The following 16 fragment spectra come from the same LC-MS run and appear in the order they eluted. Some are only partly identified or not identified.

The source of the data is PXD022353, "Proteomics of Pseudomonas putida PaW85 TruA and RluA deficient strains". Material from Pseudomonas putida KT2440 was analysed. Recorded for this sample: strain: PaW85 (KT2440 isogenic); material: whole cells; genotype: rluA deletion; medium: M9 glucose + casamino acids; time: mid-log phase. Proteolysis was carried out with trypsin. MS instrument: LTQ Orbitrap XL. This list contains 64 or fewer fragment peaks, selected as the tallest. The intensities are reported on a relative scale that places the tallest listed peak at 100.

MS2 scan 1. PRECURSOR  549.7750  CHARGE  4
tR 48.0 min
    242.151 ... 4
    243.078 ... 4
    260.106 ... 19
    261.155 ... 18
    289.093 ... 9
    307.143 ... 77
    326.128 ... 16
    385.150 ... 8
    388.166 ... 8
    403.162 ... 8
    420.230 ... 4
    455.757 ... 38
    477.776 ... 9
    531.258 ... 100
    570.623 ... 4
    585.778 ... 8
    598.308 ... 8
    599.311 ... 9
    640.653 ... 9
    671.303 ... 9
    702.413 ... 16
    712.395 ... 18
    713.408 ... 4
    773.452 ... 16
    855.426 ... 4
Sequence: VC(cam)QVTGKGPVTGNNISHAN(deam)NK (70%); alternatively VC(cam)QVTGKGPVTGN(deam)NISHANNK (5%); alternatively VC(cam)QVTGKGPVTGNN(deam)ISHANNK (5%)
Positional isomers that this scan does not fully resolve.
Matched peaks, assuming the first: 260.106: b(2); 261.155: y(2); 671.303: y(6); 388.166: b(3); 585.778: y(11)++; 855.426: y(17)++; 570.623: y(17)+++

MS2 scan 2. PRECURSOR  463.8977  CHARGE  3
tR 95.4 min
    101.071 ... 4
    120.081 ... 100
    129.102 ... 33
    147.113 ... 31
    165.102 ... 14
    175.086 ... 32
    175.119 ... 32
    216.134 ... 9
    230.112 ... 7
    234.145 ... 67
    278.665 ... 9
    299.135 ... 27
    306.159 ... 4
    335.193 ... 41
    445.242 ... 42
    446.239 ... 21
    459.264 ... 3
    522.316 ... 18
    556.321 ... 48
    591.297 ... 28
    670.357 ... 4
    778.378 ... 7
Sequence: FC(cam)PTGGVNPANVR at M+1 (85%)
Matched peaks: 120.081: immonium F; 556.321: y(5); 175.119: y(1); 278.665: y(5)++; 670.357: y(6); 459.264: y(4)

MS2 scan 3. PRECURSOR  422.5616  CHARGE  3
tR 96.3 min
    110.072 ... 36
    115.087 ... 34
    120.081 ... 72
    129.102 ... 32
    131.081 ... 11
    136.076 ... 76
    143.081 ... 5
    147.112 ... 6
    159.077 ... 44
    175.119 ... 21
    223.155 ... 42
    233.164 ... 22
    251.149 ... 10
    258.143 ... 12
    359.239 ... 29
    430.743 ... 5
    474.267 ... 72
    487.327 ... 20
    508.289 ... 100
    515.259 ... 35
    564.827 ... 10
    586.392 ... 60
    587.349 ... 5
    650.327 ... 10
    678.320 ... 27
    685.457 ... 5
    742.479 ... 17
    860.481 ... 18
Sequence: ERTQYLDALR at M+1 (99%)
Matched peaks: 136.076: immonium Y; 474.267: y(4); 515.259: b(4); 359.239: y(3); 678.320: b(5); 175.119: y(1); 650.327: a(5); 587.349: y(5)

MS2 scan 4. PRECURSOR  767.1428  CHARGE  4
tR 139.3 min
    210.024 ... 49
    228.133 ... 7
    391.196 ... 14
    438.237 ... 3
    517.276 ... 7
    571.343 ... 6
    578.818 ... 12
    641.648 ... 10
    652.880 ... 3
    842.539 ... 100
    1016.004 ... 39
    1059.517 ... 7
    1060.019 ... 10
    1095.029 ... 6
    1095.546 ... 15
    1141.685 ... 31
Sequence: KRYDALQASPLFRPMQYSEDHAQIAK at M+2 (40%); alternatively KRYDALQASPLFRPM(ox)QFSEDHAQIAK at M+2 (15%)
Another sequence also explains some of the peaks.
Matched peaks, assuming the first: 1016.004: y(17)++; 1060.019: y(18)++ iso1; 1059.517: y(18)++; 517.276: b(9)++; 1095.029: y(19)++; 438.237: b(7)++

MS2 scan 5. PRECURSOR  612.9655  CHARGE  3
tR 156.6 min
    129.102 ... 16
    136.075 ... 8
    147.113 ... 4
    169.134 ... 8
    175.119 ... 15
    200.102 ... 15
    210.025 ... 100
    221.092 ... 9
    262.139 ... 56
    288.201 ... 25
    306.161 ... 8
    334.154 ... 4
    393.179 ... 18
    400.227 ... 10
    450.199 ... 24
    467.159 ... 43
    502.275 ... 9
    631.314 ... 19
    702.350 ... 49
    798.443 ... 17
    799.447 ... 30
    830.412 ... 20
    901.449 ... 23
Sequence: WFTPGFAQAQAEQAQR at M+1 (90%)
Matched peaks: 702.350: y(6); 901.449: y(8); 830.412: y(7); 631.314: y(5); 175.119: y(1); 502.275: y(4); 306.161: a(2); 334.154: b(2)

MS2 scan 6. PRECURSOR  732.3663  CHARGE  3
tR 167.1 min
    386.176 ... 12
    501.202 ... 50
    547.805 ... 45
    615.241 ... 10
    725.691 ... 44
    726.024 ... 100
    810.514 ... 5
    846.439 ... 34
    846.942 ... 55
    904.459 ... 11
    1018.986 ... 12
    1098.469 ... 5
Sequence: RNDDNPAVTDRFELFIGGR at M+3 (60%)
Matched peaks: 726.024: precursor-NH3+++ iso1; 846.942: y(15)++ iso1; 501.202: b(4); 547.805: y(9)++; 725.691: precursor-NH3+++; 846.439: y(15)++; 386.176: b(3); 615.241: b(5); 1098.469: b(10)

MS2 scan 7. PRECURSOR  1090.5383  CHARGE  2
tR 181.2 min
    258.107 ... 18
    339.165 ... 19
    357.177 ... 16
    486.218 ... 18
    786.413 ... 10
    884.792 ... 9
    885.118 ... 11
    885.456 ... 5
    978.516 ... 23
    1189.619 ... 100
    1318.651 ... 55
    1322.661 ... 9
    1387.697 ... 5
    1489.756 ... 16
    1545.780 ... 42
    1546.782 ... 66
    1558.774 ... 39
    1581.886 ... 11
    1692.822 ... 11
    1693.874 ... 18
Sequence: EVQEFGGIEPNPSYETLIR at M+2 (90%)
Matched peaks: 1189.619: y(10); 1546.782: y(14) iso1; 1318.651: y(11); 1545.780: y(14); 978.516: y(8); 339.165: b(3)-H2O; 486.218: b(4); 258.107: int QE; 357.177: b(3)

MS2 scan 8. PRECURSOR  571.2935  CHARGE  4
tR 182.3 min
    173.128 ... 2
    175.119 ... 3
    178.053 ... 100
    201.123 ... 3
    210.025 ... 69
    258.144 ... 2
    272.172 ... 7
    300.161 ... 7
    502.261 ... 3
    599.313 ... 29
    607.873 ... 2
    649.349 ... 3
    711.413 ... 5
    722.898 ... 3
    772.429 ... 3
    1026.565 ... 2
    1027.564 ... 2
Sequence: SGLAAEQVGHMVMGTVIPTEPR at M+2 (55%)
Matched peaks: 599.313: y(5); 300.161: y(5)++; 272.172: y(2); 502.261: y(4); 175.119: y(1); 258.144: b(3)

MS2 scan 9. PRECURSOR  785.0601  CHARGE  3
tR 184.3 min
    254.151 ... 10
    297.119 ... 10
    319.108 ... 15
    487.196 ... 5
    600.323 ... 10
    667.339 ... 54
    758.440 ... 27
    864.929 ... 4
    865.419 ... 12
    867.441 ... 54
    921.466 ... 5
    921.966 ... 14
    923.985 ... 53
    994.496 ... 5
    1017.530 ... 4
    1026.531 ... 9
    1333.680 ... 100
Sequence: TGC(cam)SVLGTLEPELTFEAQRDK at M+2 (70%); alternatively TGC(cam)SVLGTLEPELTFDAQREK at M+2 (20%)
Another sequence also explains some of the peaks.
Matched peaks, assuming the first: 1333.680: y(11); 867.441: y(15)++; 667.339: y(11)++; 923.985: y(16)++; 319.108: b(3); 994.496: y(8); 487.196: b(5)-H2O

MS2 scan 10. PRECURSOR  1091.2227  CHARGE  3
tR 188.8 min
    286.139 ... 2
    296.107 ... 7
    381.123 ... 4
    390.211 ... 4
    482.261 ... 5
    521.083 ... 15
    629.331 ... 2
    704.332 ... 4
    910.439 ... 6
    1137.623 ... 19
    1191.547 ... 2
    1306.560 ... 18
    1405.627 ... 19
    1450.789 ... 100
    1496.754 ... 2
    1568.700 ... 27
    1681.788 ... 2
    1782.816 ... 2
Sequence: SLRAALDM(ox)SKLGDITLYVDC(cam)DVIQADGGTR at M+2 (90%)
Matched peaks: 1568.700: y(14); 1405.627: y(13); 1306.560: y(12); 704.332: y(7); 390.211: y(4); 1681.788: y(15); 286.139: int LGD; 1191.547: y(11); 1782.816: y(16)

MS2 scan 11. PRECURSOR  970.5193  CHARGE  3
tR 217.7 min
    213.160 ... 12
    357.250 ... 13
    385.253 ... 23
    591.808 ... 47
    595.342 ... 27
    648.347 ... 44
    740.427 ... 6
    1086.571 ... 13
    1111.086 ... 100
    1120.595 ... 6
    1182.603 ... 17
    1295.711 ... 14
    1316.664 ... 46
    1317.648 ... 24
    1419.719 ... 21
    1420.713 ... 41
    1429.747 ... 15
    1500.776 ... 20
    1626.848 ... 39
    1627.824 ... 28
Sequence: IADRIEQNLELLAITETWDNGKPIR at M+1 (45%); alternatively IADRIEQNLEILAITETWDNGKPIR at M+1 (45%)
These differ only by I and L, which have the same mass.
Matched peaks, assuming the first: 591.808: b(10)++; 1316.664: y(11); 648.347: b(11)++; 385.253: y(3); 1500.776: y(13); 1182.603: b(10); 1429.747: y(12); 1295.711: b(11); 1086.571: y(9); 740.427: b(13)++

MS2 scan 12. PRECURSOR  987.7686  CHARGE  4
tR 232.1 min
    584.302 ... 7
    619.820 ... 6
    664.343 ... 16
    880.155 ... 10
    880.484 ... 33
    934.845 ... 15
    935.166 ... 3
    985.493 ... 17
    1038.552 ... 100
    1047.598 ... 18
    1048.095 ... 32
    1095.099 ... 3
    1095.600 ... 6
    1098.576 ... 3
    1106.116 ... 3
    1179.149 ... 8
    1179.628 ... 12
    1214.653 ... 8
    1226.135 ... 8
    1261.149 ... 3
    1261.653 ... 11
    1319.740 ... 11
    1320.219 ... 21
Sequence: IAHGMFSGALISAAVAC(cam)TLPGPGTIYLGQQMSFQKPVK at M+1 (60%)
Matched peaks: 1038.552: y(19)++; 985.493: b(10); 664.343: b(14)++; 1261.653: y(23)++ iso1; 584.302: b(12)-H2O++; 1095.600: y(20)++ iso1; 619.820: b(13)-H2O++; 1261.149: y(23)++; 1095.099: y(20)++; 1098.576: b(11)

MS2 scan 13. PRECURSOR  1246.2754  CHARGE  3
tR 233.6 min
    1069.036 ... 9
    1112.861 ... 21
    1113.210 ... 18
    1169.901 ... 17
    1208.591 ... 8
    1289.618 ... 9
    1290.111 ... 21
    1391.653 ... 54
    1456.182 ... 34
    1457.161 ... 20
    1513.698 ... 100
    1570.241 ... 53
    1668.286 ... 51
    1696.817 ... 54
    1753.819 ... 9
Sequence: MVIGPVIDEGFYYDIAYERPFTPEDMAAIEKR at M+1 (90%)
Matched peaks: 1513.698: y(25)++; 1696.817: y(29)++; 1391.653: y(23)++; 1570.241: y(26)++; 1668.286: y(28)++; 1456.182: y(24)++; 1290.111: y(21)++ iso1; 1289.618: y(21)++; 1069.036: y(18)++

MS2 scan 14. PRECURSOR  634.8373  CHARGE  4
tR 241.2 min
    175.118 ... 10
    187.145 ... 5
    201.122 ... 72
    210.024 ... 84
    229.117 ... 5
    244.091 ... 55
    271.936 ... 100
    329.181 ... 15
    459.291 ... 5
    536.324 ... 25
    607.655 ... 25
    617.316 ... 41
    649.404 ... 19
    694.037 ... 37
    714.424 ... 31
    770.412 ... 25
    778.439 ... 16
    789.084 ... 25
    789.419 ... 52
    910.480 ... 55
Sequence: LSAQWEHTLVVTATGYEIFTLR at M+1 (60%)
Matched peaks: 201.122: b(2); 607.655: y(16)+++; 536.324: y(4); 649.404: y(5); 778.439: y(6); 175.118: y(1)

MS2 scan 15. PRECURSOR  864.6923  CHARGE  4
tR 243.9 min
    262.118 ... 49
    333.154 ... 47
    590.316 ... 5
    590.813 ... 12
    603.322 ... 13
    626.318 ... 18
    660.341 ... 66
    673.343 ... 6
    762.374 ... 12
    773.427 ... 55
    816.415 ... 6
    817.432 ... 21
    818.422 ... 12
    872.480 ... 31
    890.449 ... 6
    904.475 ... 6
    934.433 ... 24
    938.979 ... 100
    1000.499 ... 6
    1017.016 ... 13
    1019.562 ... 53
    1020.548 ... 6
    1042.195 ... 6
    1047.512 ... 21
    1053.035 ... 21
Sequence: FNAFIMQKLEEAGVPTQFDKLLGDNEC(cam)LVK at M+1 (90%)
Matched peaks: 938.979: y(16)++; 262.118: b(2); 333.154: b(3); 934.433: y(8); 1047.512: y(9); 626.318: y(16)+++; 1017.016: y(18)++; 762.374: y(6); 890.449: y(15)++

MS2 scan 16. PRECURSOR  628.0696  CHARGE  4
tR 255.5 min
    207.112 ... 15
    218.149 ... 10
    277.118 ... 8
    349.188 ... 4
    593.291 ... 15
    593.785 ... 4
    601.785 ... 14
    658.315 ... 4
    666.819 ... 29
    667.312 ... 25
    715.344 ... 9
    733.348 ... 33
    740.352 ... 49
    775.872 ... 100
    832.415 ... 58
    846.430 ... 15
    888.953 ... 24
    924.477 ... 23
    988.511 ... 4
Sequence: IGSFEQALIAFFN(deam)RDHAELMAK (80%)
Matched peaks: 775.872: y(13)++; 832.415: y(14)++; 740.352: y(12)++; 733.348: b(7); 666.819: y(11)++; 888.953: y(15)++; 924.477: y(16)++; 846.430: b(8); 593.291: y(10)++; 218.149: y(2); 715.344: b(7)-H2O; 277.118: int FE; 988.511: y(17)++; 349.188: y(3); 658.315: y(11)-NH3++